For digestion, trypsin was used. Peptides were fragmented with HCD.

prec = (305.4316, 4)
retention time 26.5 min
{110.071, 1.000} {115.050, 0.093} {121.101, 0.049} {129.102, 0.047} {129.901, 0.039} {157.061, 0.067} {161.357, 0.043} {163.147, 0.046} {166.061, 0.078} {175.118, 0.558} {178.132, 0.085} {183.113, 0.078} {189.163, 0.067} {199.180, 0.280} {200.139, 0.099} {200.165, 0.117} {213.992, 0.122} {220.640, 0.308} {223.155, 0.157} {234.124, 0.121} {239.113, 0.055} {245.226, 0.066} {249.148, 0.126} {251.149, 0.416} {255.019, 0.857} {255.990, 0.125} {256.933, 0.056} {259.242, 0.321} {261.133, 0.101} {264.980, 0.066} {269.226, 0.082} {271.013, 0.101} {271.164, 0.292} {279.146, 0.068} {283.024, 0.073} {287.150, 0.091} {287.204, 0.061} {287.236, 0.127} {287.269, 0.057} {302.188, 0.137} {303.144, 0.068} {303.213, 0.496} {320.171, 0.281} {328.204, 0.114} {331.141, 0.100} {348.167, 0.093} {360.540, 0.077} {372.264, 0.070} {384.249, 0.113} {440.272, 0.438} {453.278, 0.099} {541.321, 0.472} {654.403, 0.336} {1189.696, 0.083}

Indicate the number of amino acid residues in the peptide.
A total of 10 residues.

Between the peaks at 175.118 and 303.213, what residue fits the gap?
With a residue mass of 128.095, lysine (K) matches the gap of 128.095.

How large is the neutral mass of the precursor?
Take the m/z, subtract 1.00728, multiply what remains by 4, and you get 1217.697 Da.

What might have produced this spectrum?
SNLHLITHKR
How sure: confident

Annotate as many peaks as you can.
{"110.071": "imm. H", "175.118": "y1", "220.640": "y3 2+", "223.155": "int LH-CO", "239.113": "int TH", "251.149": "int LH", "271.164": "y4 2+", "302.188": "y7 3+", "303.213": "y2", "384.249": "y6 2+", "440.272": "y3", "541.321": "y4", "654.403": "y5"}

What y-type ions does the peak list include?
y1, y2, y3, y4, y5, y6 and y7.

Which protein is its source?
Zinc finger protein 597 (ZNF597, Q96LX8), residues 408 to 417.

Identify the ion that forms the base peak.
m/z 110.071 is due to imm. H, that is, the immonium ion of histidine.

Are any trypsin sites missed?
1 missed, following K9.